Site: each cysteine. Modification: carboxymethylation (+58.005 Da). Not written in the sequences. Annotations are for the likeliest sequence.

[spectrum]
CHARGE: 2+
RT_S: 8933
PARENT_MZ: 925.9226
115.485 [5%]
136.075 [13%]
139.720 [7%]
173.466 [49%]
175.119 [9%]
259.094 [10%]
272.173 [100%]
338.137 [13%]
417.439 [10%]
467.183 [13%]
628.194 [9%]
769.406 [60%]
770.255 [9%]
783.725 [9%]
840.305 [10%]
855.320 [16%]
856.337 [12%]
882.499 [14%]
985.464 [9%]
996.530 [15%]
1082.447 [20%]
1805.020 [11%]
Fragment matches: y1 +R = 175.119, y2 +P = 272.173, y6 = 769.406, y7 +L = 882.499, y8 +N = 996.530, b3 +[-17.0265]-QPE = 338.137, b4 +E = 467.183, b5 +C = 628.194, b7 +NL = 855.320, b9 +NL = 1082.447, internal EE = 259.094
Assignment: [-17.0265]-QPEECNLNLPVWDPR, very strong
Monoisotopic mass: 1849.8305 Da
Precursor mass error: +0.1 ppm
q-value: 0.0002
From protein: Poly(A) polymerase alpha (PAPOLA, P51003)
Position in protein: 289-303
Neutral mass: 1849.831 Da

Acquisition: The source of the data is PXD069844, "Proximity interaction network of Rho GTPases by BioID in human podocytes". Sample species: Homo sapiens. Cleaved with trypsin. Analysis was carried out on Orbitrap Fusion.